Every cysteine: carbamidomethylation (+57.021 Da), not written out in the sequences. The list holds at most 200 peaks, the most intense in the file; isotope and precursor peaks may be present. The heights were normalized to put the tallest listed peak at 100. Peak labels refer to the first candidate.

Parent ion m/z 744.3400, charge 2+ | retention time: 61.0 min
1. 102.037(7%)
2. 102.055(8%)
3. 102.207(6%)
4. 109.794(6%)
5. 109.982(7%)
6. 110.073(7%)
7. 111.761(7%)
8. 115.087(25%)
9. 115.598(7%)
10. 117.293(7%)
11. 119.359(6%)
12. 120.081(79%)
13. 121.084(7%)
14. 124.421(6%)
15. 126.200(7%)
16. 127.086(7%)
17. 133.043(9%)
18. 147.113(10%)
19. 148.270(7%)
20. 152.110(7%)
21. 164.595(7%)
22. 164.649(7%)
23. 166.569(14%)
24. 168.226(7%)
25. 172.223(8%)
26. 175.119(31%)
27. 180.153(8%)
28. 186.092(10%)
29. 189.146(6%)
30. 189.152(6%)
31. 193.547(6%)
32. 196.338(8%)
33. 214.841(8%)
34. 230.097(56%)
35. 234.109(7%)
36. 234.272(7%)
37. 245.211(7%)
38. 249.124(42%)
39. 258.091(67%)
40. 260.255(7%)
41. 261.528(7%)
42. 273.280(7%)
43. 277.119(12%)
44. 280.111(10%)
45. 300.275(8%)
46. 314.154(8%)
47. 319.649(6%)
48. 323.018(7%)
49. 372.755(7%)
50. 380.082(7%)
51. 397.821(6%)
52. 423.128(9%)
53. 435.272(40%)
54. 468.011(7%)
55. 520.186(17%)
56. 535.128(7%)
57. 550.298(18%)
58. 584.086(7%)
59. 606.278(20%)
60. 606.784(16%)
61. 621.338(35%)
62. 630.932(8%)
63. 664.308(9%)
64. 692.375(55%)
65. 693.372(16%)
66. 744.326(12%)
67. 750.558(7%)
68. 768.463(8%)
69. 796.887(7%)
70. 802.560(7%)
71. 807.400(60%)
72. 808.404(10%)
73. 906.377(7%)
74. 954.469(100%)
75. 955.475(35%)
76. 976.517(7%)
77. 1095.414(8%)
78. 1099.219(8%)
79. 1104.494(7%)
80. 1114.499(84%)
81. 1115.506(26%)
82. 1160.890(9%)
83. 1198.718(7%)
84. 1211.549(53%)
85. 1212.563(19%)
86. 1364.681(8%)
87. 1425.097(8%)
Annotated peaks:
Imm-E	102.055
Imm-F	120.081
Imm-F+i	121.084
Imm-C(cam)	133.043
y_1	175.119
int. PC-CO	230.097
a_2	249.124
int. PC	258.091
b_2	277.119
y_3	435.272
int. PCFD	520.186
y_4	550.298
y_10^2	606.278
y_10^2+i	606.784
y_5	621.338
y_6	692.375
y_6+i	693.372
y_7	807.400
y_7+i	808.404
y_8	954.469
y_8+i	955.475
y_9	1114.499
y_9+i	1115.506
y_10	1211.549
y_10+i	1212.563
Potential peptides:
- FEPCFDAADFIR 99%
Mods: only the fixed ones
Elemental formula: C68H94N16O20S
Precursor mass error: +6.9 ppm
Share of listed intensity explained: 65%
Protein match: Glycine amidinotransferase, mitochondrial (GATM, P50440)
Protein positions: 249-260
Taxon: Homo sapiens
Order taken from the database: F1-E2, F10-I11

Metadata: Species: Homo sapiens. Conditions of this sample: clinical group: histologically normal; time: adult; material: kidney; extract: basic reversed-phase peptide fractionation; method: basic reversed-phase fractionation, LTQ Orbitrap Velos; fraction: 21. Dissociation method: HCD.